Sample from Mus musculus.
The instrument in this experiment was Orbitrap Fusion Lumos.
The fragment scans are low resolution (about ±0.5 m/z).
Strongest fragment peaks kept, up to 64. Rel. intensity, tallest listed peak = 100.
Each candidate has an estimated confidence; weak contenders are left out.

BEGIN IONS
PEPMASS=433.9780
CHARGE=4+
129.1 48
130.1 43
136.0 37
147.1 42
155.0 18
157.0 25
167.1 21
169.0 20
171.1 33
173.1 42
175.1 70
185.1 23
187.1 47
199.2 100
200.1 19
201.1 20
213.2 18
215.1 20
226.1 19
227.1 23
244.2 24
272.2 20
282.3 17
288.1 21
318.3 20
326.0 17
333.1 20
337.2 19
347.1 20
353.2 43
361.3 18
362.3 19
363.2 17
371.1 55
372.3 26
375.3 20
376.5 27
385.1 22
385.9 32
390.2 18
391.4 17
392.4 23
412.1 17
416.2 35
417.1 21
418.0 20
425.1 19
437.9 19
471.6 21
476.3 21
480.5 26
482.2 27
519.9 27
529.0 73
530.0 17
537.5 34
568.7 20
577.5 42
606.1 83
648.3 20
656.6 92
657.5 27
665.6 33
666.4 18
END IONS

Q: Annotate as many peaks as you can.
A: 175.1: y1, 371.1: y3, 385.9: y9+++, 227.1: b2, 425.1: b4, 482.2: b5, 157.0: y1-H2O, 199.2: a2, 353.2: y3-H2O or y8+++, 529.0: y8++ or y9-H3PO4++, 577.5: y10-H3PO4++ or y9++

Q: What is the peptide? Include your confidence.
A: LLPTGPPHREPS[Phospho]PVR (prob. 0.99)